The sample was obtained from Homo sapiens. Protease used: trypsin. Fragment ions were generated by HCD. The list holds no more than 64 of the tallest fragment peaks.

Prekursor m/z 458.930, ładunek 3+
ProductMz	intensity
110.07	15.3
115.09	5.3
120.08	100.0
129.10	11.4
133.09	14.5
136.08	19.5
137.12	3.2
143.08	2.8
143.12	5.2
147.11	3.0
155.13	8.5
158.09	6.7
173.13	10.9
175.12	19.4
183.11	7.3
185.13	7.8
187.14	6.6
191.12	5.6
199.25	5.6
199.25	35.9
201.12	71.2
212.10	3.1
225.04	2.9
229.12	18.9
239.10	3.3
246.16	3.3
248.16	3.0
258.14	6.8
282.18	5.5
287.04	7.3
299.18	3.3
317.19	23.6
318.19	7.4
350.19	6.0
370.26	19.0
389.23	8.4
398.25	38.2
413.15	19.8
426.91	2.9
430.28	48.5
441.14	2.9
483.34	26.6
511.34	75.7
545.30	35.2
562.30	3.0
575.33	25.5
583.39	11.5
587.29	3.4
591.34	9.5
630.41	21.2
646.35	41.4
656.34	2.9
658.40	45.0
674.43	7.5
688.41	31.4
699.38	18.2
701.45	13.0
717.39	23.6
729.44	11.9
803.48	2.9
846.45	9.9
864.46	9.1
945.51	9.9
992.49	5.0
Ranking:
1) RAAVLFATDIAAR - 90%
PTMs: none | Molecular formula: C61H103N19O17 | Theoretical neutral mass: 1373.7779 Da | Share of listed intensity explained: 69% | Cleavages seen: 10 of 12 | From protein: Probable ATP-dependent RNA helicase DDX10 (DDX10, Q13206) | Precursor neutral mass: 1373.768 Da | Order not shown by the fragments: R1-A3
Ions assigned:
m/z 115.09: internal AA-CO
m/z 120.08: F immonium
m/z 143.08: internal AA
m/z 158.09: y_1-NH3
m/z 175.12: y_1
m/z 185.13: internal IA
m/z 191.12: b_4-NH3^2
m/z 201.12: internal DI-CO
m/z 229.12: internal DI
m/z 246.16: y_2
m/z 299.18: b_3
m/z 317.19: y_3
m/z 350.19: y_7-H2O^2
m/z 370.26: a_4
m/z 398.25: b_4
m/z 430.28: y_4
m/z 483.34: a_5
m/z 511.34: b_5
m/z 545.30: y_5
m/z 630.41: a_6
m/z 646.35: y_6
m/z 658.40: b_6
m/z 699.38: y_7-H2O
m/z 701.45: a_7
m/z 717.39: y_7
m/z 729.44: b_7
m/z 846.45: y_8-H2O
m/z 864.46: y_8
m/z 945.51: b_9